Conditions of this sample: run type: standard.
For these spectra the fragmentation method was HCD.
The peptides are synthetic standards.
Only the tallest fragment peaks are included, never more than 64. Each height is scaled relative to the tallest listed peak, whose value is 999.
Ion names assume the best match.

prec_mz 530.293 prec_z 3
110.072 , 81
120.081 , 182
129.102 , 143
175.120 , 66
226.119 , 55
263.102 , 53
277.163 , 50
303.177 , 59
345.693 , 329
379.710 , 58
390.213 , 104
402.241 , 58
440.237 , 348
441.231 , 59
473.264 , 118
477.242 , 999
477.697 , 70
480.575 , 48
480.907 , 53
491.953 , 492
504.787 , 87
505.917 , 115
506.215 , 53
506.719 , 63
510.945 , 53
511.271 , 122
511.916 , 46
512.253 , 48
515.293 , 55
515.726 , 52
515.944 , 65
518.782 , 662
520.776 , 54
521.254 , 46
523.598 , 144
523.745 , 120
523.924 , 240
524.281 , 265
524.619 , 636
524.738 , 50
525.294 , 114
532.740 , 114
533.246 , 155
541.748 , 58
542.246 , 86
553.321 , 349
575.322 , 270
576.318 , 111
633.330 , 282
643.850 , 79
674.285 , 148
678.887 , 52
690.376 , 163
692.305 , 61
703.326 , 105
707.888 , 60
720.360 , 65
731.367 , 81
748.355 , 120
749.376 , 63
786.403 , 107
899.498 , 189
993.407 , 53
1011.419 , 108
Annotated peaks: 175.120 (y1 +R), 303.177 (y2 +Q), 440.237 (y3 +H), 553.321 (y4 +I), 277.163 (y4 2+), 690.376 (y5 +H), 345.693 (y5 2+), 402.241 (y6 2+ +L), 491.953 (y12 3+), 786.403 (b7), 899.498 (b8 +L), 518.782 (b9 2+ +H), 575.322 (b10 2+ +I), 643.850 (b11 2+ +H), 707.888 (b12 2+ +Q), 524.281 (prec-H2O 3+), 524.619 (prec-NH3 3+), 110.072 (immonium H)
Proposed peptide: DLSRNSLLHIHQR [0.99]
Mods: none
Molecular formula: C67H113N25O20
Matched intensity: 45%
Bonds covered: 7 of 12
Measured neutral mass: 1587.857 Da
Residues whose order the peaks leave open: L2-L7